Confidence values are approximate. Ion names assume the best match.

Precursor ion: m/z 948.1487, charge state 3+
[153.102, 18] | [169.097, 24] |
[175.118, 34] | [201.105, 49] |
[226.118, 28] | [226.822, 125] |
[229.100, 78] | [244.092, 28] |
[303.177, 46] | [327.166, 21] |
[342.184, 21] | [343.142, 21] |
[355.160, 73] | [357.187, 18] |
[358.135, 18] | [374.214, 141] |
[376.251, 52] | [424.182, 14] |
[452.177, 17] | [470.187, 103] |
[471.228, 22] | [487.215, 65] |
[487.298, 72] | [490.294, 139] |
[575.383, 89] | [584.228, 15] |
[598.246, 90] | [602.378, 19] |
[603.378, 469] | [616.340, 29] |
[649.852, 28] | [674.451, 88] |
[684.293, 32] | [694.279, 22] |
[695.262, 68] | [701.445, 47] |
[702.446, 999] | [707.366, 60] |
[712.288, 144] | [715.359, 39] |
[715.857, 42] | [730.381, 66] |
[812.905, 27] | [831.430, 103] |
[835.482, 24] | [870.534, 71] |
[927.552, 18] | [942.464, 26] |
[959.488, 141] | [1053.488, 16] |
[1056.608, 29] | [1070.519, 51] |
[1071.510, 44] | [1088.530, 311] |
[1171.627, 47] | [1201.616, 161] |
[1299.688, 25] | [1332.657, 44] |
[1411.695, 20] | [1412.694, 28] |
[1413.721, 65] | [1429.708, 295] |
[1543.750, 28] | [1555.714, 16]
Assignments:
175.118 → y1
303.177 → y2
374.214 → y3
487.298 → y4
616.340 → y5
730.381 → y6
831.430 → y7
959.488 → y8
1088.530 → y9
1201.616 → y10
1332.657 → y11
1429.708 → y12
715.359 → y12++
1543.750 → y13
376.251 → b1
490.294 → b2
603.378 → b3
702.446 → b4
870.534 → b6
927.552 → b7
1056.608 → b8
1171.627 → b9
1299.688 → b10
1413.721 → b11
357.187 → y3-NH3
1070.519 → y9-H2O
1071.510 → y9-NH3
1411.695 → y12-H2O
575.383 → a3
674.451 → a4
942.464 → prec-NH3+++
169.097 → int(PA)
201.105 → int(PM-CO)
226.118 → int(PAG)
229.100 → int(PM)
244.092 → int(DQ)
342.184 → int(PMI)
343.142 → int(NPM)
355.160 → int(PAGE)
358.135 → int(DQN)
470.187 → int(PAGED)
471.228 → int(PMIE)
598.246 → int(PAGEDQ)
715.857 → y12++ isotope
1412.694 → y12-H2O isotope
What it could be:
#1 [TMTpro]-ANLVPAGEDQNPMIEQTNEIAQR (99%)
Elemental formula: C113[13C]7H197N33[15N]2O42S; Calculated monoisotopic mass: 2841.4252 Da; Precursor error: -0.3 ppm; Cleavages seen: 21 of 22; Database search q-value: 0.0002; Taxon: Bdellovibrio bacteriovorus; Precursor neutral mass: 2841.424 Da; Residues whose order the peaks leave open: P5-A6

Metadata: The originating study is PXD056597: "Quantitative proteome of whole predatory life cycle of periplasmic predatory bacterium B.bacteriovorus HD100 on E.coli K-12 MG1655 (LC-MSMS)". The material is from Bdellovibrio bacteriovorus HD100. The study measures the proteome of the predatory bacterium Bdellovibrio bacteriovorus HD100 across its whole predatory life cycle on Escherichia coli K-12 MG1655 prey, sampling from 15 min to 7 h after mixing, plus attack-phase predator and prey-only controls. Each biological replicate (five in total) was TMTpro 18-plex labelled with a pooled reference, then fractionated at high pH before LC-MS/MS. Sample conditions: strain: HD100 and K-12 MG1655; material: cell pellet; genotype: wild type; medium: Ca/HEPES buffer. The peptides result from digestion with trypsin. MS/MS acquired on Orbitrap Fusion Lumos.